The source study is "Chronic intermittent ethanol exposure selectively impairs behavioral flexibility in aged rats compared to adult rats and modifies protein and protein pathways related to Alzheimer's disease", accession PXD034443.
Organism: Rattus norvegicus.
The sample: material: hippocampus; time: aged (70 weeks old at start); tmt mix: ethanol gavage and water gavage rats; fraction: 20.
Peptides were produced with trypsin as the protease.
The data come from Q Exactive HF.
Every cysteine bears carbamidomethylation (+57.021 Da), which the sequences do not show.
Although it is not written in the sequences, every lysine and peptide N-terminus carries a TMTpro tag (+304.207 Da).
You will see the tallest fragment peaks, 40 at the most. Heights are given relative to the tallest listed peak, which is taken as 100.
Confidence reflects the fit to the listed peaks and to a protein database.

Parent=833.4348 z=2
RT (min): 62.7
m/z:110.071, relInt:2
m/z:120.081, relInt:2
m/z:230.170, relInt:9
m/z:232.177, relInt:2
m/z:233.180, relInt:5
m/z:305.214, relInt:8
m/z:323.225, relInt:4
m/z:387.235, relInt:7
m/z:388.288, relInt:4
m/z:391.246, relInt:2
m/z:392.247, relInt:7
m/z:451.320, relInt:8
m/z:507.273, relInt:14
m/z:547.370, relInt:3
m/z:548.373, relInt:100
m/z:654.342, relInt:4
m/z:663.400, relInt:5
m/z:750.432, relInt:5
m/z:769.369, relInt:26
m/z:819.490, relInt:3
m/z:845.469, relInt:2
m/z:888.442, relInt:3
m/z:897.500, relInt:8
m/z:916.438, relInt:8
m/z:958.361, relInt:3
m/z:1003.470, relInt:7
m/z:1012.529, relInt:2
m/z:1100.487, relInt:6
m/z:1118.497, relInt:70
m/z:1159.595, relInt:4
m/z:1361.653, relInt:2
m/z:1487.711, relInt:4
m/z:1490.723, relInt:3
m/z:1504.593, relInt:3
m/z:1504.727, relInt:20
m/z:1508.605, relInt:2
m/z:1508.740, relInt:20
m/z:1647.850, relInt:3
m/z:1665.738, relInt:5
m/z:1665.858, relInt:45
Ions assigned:
  451.32 y1+ +K
  548.37 y2+ +P
  663.40 y3+ +D
  750.43 y4+ +S
  897.50 y5+ +F
  1012.53 y6+ +D
  1159.60 y7+ +F
  392.25 b1+ +S
  507.27 b2+ +D
  654.34 b3+ +F
  769.37 b4+ +D
  916.44 b5+ +F
  1003.47 b6+ +S
  1118.50 b7+ +D
  1100.49 b7-H2O+
  888.44 a5+
  1665.86 prec+
  120.08 immonium F
  305.21 cleaved tag
Plausible peptides:
- SDFDFSDPK - 0.99
Elemental formula: C63[13C]14H114N12[15N]4O24
Monoisotopic mass: 1664.8543 Da
Precursor mass error: +0.4 ppm
Share of listed intensity explained: 75%
Bond coverage: 8 of 8
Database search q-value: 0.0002
Order taken from the database: none